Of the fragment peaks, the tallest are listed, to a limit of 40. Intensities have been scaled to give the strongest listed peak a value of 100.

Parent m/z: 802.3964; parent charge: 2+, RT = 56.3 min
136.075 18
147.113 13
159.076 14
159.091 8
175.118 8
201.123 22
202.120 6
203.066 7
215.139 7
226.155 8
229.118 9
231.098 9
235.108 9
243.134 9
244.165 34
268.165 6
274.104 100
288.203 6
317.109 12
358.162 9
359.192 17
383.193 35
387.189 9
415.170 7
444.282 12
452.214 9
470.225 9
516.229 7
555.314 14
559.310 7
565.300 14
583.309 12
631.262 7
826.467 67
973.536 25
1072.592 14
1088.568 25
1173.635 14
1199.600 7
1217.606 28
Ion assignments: 147.113 [y1 +K]; 244.165 [y2 +P]; 444.282 [y4 +SL]; 559.310 [y5 +D]; 826.467 [y8 +PGL]; 973.536 [y9 +F]; 1088.568 [y10 +D]; 1217.606 [y11 +E]; 159.076 [b2 +TG]; 274.104 [b3 +D]; 387.189 [b4 +I]; 516.229 [b5 +E]; 631.262 [b6 +D]; 226.155 [y2-H2O]; 1199.600 [y11-H2O]; 359.192 [a4]; 201.123 [internal SL]; 203.066 [internal DS]; 215.139 [internal IE-CO]; 229.118 [internal DI]; 243.134 [internal IE]; 268.165 [internal PGL]; 358.162 [internal DIE]; 383.193 [internal PGLD]; 470.225 [internal PGLDS]; 583.309 [internal PGLDSL]
Proposed sequence: TGDIEDFPGLDSLPK (firm)
Calculated mass: 1602.7777 Da | Mass error: +0.3 ppm | Bond coverage: 10 of 14 | Neutral mass: 1602.778 Da | Residues whose order the peaks leave open: T1-G2, P8-L10, S12-L13

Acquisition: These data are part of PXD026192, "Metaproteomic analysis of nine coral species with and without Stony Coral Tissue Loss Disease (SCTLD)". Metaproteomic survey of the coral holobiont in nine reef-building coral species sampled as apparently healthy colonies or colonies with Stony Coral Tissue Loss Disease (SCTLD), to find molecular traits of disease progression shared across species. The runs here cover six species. Sample details: organism: Meandrina meandrites; material: coral nubbin (tissue with skeleton). The proteins underwent trypsin digestion. MS/MS acquired on Orbitrap Fusion Lumos.